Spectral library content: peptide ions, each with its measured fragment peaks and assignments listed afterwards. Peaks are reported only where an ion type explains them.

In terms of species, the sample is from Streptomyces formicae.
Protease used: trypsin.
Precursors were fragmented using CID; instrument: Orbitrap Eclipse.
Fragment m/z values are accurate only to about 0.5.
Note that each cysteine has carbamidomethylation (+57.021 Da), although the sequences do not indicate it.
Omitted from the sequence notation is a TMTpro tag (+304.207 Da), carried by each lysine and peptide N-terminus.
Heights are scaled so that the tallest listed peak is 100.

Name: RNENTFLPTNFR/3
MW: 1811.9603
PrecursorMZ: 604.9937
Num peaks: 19
317.70 7 y5 2+
352.69 16 b3 2+
409.73 8 b4 2+
460.24 11 b5 2+
534.28 25 b6 2+
590.77 100 b7 2+
599.22 20 prec-H2O 3+
634.35 60 y5
635.34 32 y5 isotope
689.36 7 b9 2+
746.86 29 b10 2+
747.45 23 y6
748.38 12 y6 isotope
818.38 11 b4
819.35 8 b4 isotope
820.41 19 b11 2+
894.44 11 y7
1109.64 8 y9
1110.55 7 y9 isotope
Probability: 99%

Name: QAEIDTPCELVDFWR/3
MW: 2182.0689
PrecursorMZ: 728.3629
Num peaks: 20
361.16 13 y2
487.32 31 b2-NH3
508.30 22 y3
611.29 62 y9 2+
623.26 39 y4
633.36 34 b3
661.81 11 y10 2+
665.85 9 b9-H2O 2+
674.77 10 b9 2+
710.46 100 y11-H2O 2+
719.40 10 y11 2+
746.40 24 b4
781.01 46 b11 2+
861.37 17 b5
911.95 18 b13 2+
962.53 51 b6
963.62 11 b6 isotope
1004.97 31 b14 2+
1124.49 9 y8
1221.52 18 y9
Probability: 99%

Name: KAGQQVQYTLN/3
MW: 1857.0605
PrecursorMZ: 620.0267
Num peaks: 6
510.15 18 y4
610.83 57 b6 2+
674.91 66 b7 2+
756.49 77 b8 2+
806.94 100 b9 2+
863.43 91 b10 2+
Probability: 99%

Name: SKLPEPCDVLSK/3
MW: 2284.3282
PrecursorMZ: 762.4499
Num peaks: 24
412.81 17 b2 2+
451.36 26 y1
469.28 35 b3 2+
538.35 60 y2
561.82 25 y7 2+
582.36 100 b5 2+
631.38 14 b6 2+
651.43 39 y3
674.92 14 y9 2+
731.72 18 y10 2+
750.49 54 y4
751.58 9 y4 isotope
768.39 25 b8 2+
817.92 44 b9 2+
865.46 10 y5 or b10-H2O 2+
874.49 52 b10 2+
909.65 8 a3
937.58 22 b3
938.60 11 b3 isotope
1122.63 76 y7
1123.49 19 y7 isotope
1163.73 23 b5
1164.76 10 b5 isotope
1348.74 31 y9
Probability: 99%

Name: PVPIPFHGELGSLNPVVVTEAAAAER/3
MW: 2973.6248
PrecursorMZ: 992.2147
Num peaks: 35
501.34 21 b2
588.32 7 y6
639.89 22 b9 2+
696.37 20 b10 2+
711.48 37 b4
712.40 12 b4 isotope
724.90 18 b11 2+
768.47 18 b12 2+
815.92 28 b13-H2O 2+
818.46 19 y8
819.28 7 y8 isotope
824.93 10 b13 2+
882.47 100 b14 2+
917.46 23 y9
918.51 15 y9 isotope
930.96 12 b15 2+
955.53 10 b6
1016.47 23 y10
1017.55 9 y10 isotope
1030.05 18 b17 2+
1079.57 16 b18 2+
1092.65 11 b7
1093.67 7 b7 isotope
1115.58 8 y11
1133.01 17 y22 2+
1212.69 93 y12
1213.68 83 y12 isotope
1238.09 8 y24 2+
1265.71 7 b22 2+
1326.68 50 y13
1327.68 49 y13 isotope
1439.80 9 y14
1526.79 8 y15
1583.82 19 y16
1584.78 20 y16 isotope
Probability: 99%